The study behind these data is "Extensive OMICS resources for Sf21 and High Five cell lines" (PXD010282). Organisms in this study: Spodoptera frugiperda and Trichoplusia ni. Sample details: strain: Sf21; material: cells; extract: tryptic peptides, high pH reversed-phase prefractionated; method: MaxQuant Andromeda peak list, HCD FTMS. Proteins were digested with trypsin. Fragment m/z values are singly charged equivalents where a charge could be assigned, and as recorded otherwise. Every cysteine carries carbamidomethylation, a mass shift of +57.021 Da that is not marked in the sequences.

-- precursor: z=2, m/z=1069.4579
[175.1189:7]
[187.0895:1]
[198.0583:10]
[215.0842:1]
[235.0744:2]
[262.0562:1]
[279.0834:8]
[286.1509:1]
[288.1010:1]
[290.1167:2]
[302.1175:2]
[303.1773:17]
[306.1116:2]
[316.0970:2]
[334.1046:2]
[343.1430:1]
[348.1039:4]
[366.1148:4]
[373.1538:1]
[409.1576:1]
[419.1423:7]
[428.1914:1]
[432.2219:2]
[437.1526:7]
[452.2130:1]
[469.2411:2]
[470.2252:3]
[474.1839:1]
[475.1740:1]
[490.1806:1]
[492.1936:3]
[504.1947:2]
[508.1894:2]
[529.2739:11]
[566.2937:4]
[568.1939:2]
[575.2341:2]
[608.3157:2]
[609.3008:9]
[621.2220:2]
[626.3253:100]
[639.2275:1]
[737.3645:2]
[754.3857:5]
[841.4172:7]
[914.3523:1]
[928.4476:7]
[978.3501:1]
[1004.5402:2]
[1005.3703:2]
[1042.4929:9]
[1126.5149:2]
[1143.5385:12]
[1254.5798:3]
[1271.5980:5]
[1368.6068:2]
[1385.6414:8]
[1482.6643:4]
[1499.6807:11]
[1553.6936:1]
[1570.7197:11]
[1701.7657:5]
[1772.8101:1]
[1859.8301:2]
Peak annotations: 175.1189 y1; 303.1773 y2; 432.2219 y3; 529.2739 y4; 626.3253 y5; 754.3857 y6; 841.4172 y7; 928.4476 y8; 1042.4929 y9; 1143.5385 y10; 1271.5980 y11; 1385.6414 y12; 1499.6807 y13; 1570.7197 y14; 1701.7657 y15; 1772.8101 y16; 1859.8301 y17; 279.0834 b2; 366.1148 b3; 437.1526 b4; 568.1939 b5; 639.2275 b6; 286.1509 y2-NH3; 608.3157 y5-H2O; 609.3008 y5-NH3; 737.3645 y6-NH3; 1126.5149 y10-NH3; 1254.5798 y11-NH3; 1368.6068 y12-NH3; 1482.6643 y13-NH3; 1553.6936 y14-NH3; 215.0842 b2-CH4SO; 302.1175 b3-CH4SO; 348.1039 b3-H2O; 373.1538 b4-CH4SO; 419.1423 b4-H2O; 504.1947 b5-CH4SO; 575.2341 b6-CH4SO; 621.2220 b6-H2O; 978.3501 b9-NH3; 409.1576 a4; 235.0744 int M[+15.9949]S; 288.1010 int M[+15.9949]SA-H2O; 290.1167 int SAM; 306.1116 int M[+15.9949]SA; 428.1914 int ANNQ; 452.2130 int QPPE
Proposed peptide: MM[+15.9949]SAMANNQTNSSQPPEQR (leaning); M[+15.9949]MSAMANNQTNSSQPPEQR (doubtful)
The peaks do not settle the modification site.
Neutral mass: 2136.901 Da